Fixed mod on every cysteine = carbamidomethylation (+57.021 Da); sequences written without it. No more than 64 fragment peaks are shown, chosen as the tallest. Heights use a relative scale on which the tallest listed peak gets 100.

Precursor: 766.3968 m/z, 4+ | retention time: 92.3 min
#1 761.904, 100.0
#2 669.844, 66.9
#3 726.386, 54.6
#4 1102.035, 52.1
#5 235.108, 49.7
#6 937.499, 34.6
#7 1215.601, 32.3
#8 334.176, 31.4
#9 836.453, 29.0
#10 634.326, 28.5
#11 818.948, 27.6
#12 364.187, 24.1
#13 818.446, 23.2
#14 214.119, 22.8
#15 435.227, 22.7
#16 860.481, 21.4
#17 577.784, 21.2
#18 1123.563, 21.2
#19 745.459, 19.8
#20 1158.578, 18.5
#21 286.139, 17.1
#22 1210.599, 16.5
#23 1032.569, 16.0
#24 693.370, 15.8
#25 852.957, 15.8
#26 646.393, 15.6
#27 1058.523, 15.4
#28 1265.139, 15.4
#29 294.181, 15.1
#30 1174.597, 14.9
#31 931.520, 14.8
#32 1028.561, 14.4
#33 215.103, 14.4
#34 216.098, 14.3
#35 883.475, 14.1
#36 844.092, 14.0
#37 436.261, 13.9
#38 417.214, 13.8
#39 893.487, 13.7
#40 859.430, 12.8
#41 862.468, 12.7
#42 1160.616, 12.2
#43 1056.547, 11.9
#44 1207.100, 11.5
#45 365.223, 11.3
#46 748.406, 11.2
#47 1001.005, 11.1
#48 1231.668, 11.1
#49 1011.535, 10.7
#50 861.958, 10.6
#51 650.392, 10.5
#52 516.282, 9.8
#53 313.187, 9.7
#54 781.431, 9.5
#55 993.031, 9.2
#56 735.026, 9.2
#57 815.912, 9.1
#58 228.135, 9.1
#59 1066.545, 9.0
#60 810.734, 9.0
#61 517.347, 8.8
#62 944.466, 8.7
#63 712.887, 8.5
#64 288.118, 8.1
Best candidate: TVYAVVNLSDLEQHFDAGATADVETLRK (90%)
Modified residues: none; Monoisotopic mass: 3061.5356 Da; Precursor mass error: +7.3 ppm; Share of listed intensity explained: 36%; Bond coverage: 18 of 27; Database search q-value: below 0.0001
Fragment ions: {"int ADV": 286.139, "int TAD": 288.118, "int VVN": 313.187, "int VYA": 334.176, "b3": 364.187, "b4-H2O": 417.214, "b4": 435.227, "b5-H2O": 516.282, "y4": 517.347, "y5": 646.393, "y20(3+)": 735.026, "y6": 745.459, "y22(3+)": 810.734, "y15(2+)": 815.912, "b8": 860.481, "y8": 931.520, "y17(2+)": 944.466, "y18(2+)": 1001.005, "y9": 1032.569, "y19(2+)": 1058.523, "b21(2+)": 1102.035, "y21(2+)": 1158.578, "y11": 1160.616, "y22-NH3(2+)": 1207.100, "y22(2+)": 1215.601, "y12": 1231.668, "y23(2+)": 1265.139}
Another precursor seems to contribute: LLANHQAPVVSLYTVFQVGSR, 3+, precursor 767.09. Ions: y6 693.370, b7 748.406, y8 893.487, y9 1056.547

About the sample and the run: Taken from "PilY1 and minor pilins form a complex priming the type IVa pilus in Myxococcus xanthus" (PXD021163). Sample: Myxococcus xanthus DK 1622. Conditions of this sample: strain: DK1622 derivative. Enzymatic digestion was performed using trypsin. Instrument for these spectra: Q Exactive.